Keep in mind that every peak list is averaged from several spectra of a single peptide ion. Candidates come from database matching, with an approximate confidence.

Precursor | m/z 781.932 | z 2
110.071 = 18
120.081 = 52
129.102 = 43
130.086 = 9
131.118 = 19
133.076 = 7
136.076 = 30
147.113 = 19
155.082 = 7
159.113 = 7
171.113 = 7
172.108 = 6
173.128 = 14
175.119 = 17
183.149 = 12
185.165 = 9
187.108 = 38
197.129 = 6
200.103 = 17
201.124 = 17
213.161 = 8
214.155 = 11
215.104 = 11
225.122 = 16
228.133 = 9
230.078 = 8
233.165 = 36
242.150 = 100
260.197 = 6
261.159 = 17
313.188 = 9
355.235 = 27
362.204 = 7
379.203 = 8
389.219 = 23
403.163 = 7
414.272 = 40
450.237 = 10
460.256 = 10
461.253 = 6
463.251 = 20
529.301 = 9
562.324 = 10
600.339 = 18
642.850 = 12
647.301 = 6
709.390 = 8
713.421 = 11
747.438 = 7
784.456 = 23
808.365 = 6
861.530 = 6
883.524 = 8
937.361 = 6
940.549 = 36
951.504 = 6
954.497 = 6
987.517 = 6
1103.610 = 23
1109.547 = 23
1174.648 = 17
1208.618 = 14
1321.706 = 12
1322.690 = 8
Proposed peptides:
* FLQAYGVAIADGPLK, 0.99
PTMs: none | Theoretical neutral mass: 1561.8504 Da | Cleavages seen: 12 of 14 | Protein's organism: Escherichia coli
Marked peaks:
120.081  immonium F
129.102  y1-H2O
130.086  y1-NH3
136.076  immonium Y
147.113  y1
228.133  internal-GVA
233.165  a2
260.197  y2
261.159  b2
313.188  internal-LQA
355.235  internal-VAIA
389.219  b3
414.272  y4
460.256  b4
461.253  b4 isotope
529.301  y5
600.339  y6
642.850  y13-H2O^2+
713.421  y7
784.456  y8
883.524  y9
940.549  y10
1103.610  y11
1174.648  y12

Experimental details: The origin of the sample is Escherichia coli. These are HCD spectra.